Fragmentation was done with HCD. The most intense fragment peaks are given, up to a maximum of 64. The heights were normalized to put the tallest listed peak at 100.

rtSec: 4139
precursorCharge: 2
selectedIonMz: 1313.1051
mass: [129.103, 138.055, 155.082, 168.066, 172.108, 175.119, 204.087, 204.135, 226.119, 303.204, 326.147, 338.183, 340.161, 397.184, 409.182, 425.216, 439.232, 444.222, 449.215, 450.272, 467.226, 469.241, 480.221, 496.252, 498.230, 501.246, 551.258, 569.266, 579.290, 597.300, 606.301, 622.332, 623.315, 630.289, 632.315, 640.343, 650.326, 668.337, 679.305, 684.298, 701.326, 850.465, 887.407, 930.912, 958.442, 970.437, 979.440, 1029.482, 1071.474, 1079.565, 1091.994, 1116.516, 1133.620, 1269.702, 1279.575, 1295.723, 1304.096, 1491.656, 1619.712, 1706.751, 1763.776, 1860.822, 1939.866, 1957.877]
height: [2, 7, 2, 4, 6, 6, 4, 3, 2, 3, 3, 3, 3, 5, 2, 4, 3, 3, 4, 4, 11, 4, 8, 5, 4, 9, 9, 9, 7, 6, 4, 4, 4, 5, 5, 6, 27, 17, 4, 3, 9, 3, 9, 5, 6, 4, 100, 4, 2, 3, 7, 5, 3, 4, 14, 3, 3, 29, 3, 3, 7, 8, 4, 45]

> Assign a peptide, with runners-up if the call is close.
VATGGGPGAPPGSQPDYSAAWAEYYR
Estimated probability: 0.99

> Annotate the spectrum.
  155.082 int. GP
  175.119 y_1
  226.119 int. QP
  338.183 y_2
  425.216 b_6-H2O
  467.226 int. PPGSQ
  501.246 y_3
  579.290 b_8-H2O
  597.300 b_8
  630.289 y_4
  640.343 a_9
  650.326 b_9-H2O
  668.337 b_9
  684.298 y_5-NH3
  701.326 y_5
  887.407 y_6
  930.912 y_16²⁺
  958.442 y_7
  970.437 y_17-H2O²⁺
  979.440 y_17²⁺
  1029.482 y_8
  1091.994 y_20²⁺
  1116.516 y_9
  1279.575 y_10
  1304.096 precursor-H2O²⁺
  1491.656 y_12
  1619.712 y_13
  1706.751 y_14
  1763.776 y_15
  1860.822 y_16
  1939.866 y_17-H2O
  1957.877 y_17

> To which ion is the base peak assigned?
Peak at m/z 979.440, assigned y_17²⁺: the last 17 residues (PPGSQPDYSAAWAEYYR), charge 2+.

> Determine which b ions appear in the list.
b8 and b9.